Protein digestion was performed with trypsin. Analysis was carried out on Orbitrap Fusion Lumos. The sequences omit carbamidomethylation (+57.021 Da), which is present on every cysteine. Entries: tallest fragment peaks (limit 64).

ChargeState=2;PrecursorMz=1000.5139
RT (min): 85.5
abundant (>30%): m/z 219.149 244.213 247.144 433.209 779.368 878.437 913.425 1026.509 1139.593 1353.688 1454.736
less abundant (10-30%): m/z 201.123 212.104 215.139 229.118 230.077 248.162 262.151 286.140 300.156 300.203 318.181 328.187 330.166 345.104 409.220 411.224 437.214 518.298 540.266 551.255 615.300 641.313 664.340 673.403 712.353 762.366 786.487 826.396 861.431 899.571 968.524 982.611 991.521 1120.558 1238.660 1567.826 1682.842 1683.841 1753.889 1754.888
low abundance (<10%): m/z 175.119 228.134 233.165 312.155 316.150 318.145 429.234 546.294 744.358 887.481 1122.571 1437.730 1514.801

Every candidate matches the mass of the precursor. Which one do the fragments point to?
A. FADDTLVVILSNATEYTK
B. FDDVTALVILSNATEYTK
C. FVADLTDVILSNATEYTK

Answer: C
Matching the b and y ions to the spectrum gives 12 for A, 12 for B and 21 for C.

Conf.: secure, 99%
Fragment assignments:
201.12  int. LS
215.14  int. LT
219.15  a2
229.12  int. DL
247.14  b2
248.16  y2
286.14  int. VAD
300.16  int. ADL
312.16  int. DLT-H2O
316.15  int. TDV
318.18  b3
328.19  int. DVI
330.17  int. DLT
411.22  y3
429.23  int. LTDV
433.21  b4
518.30  a5
540.27  y4
546.29  b5
641.31  y5
712.35  y6
744.36  b7-H2O
762.37  b7
826.40  y7
861.43  b8
913.43  y8
1026.51  y9
1122.57  y10-NH3
1139.59  y10
1238.66  y11
1353.69  y12
1454.74  y13
1567.83  y14
1682.84  y15
1683.84  y15 M+1
1753.89  y16
1754.89  y16 M+1